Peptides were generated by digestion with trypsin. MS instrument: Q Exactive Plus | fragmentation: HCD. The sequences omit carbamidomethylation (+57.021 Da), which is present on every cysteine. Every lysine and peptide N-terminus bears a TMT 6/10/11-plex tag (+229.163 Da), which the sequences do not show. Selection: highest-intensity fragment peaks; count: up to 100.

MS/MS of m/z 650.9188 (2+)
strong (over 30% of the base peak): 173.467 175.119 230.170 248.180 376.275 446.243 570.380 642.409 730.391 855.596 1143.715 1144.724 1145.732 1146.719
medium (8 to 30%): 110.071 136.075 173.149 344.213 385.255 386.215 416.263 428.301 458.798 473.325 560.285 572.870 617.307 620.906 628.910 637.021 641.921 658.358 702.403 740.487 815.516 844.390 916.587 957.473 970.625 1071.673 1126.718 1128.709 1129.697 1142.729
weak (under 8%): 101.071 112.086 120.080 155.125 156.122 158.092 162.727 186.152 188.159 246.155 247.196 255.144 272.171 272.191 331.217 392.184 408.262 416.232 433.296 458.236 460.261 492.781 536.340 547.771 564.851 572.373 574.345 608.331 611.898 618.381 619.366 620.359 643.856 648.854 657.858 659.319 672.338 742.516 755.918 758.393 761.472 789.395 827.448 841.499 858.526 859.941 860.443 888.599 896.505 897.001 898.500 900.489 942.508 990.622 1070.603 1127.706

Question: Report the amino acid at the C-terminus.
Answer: The residue is arginine (R).

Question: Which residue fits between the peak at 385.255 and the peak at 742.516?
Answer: The spacing comes out at 357.261. That corresponds to lysine (K) with a TMT 6/10/11-plex tag, residue mass 357.258.

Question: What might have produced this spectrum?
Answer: TDLKPLR (confidence 0.98)

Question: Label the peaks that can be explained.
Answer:
y1 +R: 175.119
y3 +PL: 385.255
y4 +K: 742.516
y5 +L: 855.596
y5++: 428.301
y6 +D: 970.625
b1 +T: 331.217
b2 +D: 446.243
b4 +LK: 916.587
b4++: 458.798
b6 +PL: 1126.718
y1-NH3: 158.092
parent-H2O++: 641.921
parent-NH3++: 642.409
R-NH3 immonium: 112.086
intact tag: 230.170
Likely co-fragmented peptide: NTDGLPPK (2+), giving y1 376.275, y2 473.325, b3 560.285, y3 570.380, b4 617.307, b5 730.391, y5 740.487, b6 827.448